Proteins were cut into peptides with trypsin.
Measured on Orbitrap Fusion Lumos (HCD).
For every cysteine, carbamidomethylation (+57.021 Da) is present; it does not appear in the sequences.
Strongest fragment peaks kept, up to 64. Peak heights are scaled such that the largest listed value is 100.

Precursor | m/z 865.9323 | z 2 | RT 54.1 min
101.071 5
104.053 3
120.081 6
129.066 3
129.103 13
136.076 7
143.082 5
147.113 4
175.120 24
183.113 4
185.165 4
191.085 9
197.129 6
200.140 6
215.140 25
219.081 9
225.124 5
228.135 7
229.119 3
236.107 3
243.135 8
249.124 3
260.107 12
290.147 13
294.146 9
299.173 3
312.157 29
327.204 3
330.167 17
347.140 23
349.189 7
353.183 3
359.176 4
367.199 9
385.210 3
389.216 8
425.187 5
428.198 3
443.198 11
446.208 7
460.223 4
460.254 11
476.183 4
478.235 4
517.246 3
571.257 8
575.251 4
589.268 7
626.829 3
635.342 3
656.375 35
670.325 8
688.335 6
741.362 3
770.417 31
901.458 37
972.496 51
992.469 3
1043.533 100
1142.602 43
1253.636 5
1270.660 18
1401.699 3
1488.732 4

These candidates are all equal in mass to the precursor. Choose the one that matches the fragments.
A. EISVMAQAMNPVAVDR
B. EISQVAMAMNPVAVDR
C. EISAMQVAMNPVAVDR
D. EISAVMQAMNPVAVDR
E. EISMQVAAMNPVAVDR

E. Match counts for b and y ions: 12 for A, 12 for B, 12 for C, 12 for D and 17 for E.

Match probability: 99%
Interpreted peaks: 101.071 [imm Q] | 104.053 [imm M] | 143.082 [int. AA] | 175.120 [y1] | 191.085 [int. SM-CO] | 197.129 [int. PV] | 200.140 [int. QV-CO] | 215.140 [a2] | 219.081 [int. SM] | 225.124 [b2-H2O] | 228.135 [int. QV] | 243.135 [b2] | 260.107 [int. MQ] | 290.147 [y2] | 299.173 [int. QVA] | 312.157 [b3-H2O] | 330.167 [b3] | 347.140 [int. SMQ] | 359.176 [int. MQV] | 385.210 [int. VAVD] | 389.216 [y3] | 443.198 [b4-H2O] | 446.208 [int. SMQV] | 460.223 [int. ISMQ] | 460.254 [y4] | 478.235 [y9-NH3++] | 571.257 [b5-H2O] | 589.268 [b5] | 626.829 [y12-H2O++] | 656.375 [y6] | 670.325 [b6-H2O] | 688.335 [b6] | 741.362 [b7-H2O] | 770.417 [y7] | 901.458 [y8] | 972.496 [y9] | 1043.533 [y10] | 1142.602 [y11] | 1253.636 [y12-NH3] | 1270.660 [y12] | 1401.699 [y13] | 1488.732 [y14]